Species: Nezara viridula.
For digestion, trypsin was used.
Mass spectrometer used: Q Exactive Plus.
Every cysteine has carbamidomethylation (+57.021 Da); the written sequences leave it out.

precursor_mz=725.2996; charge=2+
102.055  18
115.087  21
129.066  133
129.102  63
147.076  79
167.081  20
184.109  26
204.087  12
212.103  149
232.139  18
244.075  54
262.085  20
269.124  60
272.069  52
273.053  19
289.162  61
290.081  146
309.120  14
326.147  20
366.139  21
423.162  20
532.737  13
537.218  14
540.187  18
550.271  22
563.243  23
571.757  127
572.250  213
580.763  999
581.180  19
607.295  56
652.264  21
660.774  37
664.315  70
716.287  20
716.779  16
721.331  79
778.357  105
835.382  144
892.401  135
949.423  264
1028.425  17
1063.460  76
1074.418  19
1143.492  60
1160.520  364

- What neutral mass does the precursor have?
  M = (m/z − 1.00728) × 2 = 1448.585 Da.

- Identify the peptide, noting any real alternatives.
  1. ECPNGGGGGGGGGFGGR - near certain, 99%

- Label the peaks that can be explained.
  y15^2+ 580.763
y15 1160.520
y13 949.423
y15-NH3^2+ 572.250
internal PN 212.103
b2 290.081
y11 835.382
y12 892.401
y10 778.357
y9 721.331
y14 1063.460
y8 664.315
y3 289.162
y15-NH3 1143.492
internal PNG 269.124
y7 607.295
b2-H2O 272.069
y16^2+ 660.774
internal PN-CO 184.109
y6 550.271
y16-NH3^2+ 652.264
internal PNGG 326.147
p-H2O^2+ 716.287
a2 262.085
y2 232.139
a1 102.055
b5-H2O 540.187
p-NH3^2+ 716.779

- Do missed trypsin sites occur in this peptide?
  Zero.

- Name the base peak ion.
  That peak, m/z 580.763, is y15^2+: the last 15 residues (PNGGGGGGGGGFGGR), charge 2+.

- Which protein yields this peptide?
  CCHC-type domain-containing protein (NEZAVI_LOCUS10649, A0A9P0MQX6), residues 18 to 34.

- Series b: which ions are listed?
  b2.